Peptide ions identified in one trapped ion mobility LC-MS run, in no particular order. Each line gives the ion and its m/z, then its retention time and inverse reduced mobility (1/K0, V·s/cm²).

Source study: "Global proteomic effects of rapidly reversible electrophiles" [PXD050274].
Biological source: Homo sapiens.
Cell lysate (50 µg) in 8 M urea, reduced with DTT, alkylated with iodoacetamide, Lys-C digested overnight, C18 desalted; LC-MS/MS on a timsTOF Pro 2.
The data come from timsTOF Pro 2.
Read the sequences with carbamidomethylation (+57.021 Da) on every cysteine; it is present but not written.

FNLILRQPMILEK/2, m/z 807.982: 38.5 min, 1/K0 1.118
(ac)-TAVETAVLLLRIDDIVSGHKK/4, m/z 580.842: 49.7 min, 1/K0 0.800
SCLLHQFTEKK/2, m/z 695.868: 22.7 min, 1/K0 1.003
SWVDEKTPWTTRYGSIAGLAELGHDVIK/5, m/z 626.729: 42.0 min, 1/K0 0.931
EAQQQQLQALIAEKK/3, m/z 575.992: 48.7 min, 1/K0 0.855
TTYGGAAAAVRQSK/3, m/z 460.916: 17.7 min, 1/K0 0.821
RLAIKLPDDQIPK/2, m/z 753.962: 29.0 min, 1/K0 1.039
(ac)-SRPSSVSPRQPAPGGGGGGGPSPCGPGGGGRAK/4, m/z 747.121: 18.4 min, 1/K0 1.004
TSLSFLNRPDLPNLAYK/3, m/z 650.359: 38.5 min, 1/K0 0.856
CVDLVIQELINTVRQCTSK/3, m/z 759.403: 51.6 min, 1/K0 1.017
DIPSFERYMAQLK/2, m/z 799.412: 40.1 min, 1/K0 1.096
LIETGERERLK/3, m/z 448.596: 17.4 min, 1/K0 0.773
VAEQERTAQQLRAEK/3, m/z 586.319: 16.2 min, 1/K0 0.835
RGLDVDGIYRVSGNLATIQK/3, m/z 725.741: 34.0 min, 1/K0 1.010
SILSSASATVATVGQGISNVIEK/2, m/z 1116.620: 49.5 min, 1/K0 1.273
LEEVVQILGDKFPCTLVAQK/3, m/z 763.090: 42.4 min, 1/K0 0.938
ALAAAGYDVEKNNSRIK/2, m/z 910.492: 21.3 min, 1/K0 1.152
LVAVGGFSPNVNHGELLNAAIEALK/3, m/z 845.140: 45.0 min, 1/K0 1.086
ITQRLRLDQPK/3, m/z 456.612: 19.4 min, 1/K0 0.786
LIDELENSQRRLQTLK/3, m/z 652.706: 29.2 min, 1/K0 0.908
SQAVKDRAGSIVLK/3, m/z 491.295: 19.8 min, 1/K0 0.810
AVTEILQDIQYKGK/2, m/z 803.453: 33.5 min, 1/K0 1.076
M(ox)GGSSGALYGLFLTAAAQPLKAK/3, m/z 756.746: 44.1 min, 1/K0 1.060
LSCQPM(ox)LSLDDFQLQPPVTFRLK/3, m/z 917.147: 45.0 min, 1/K0 1.017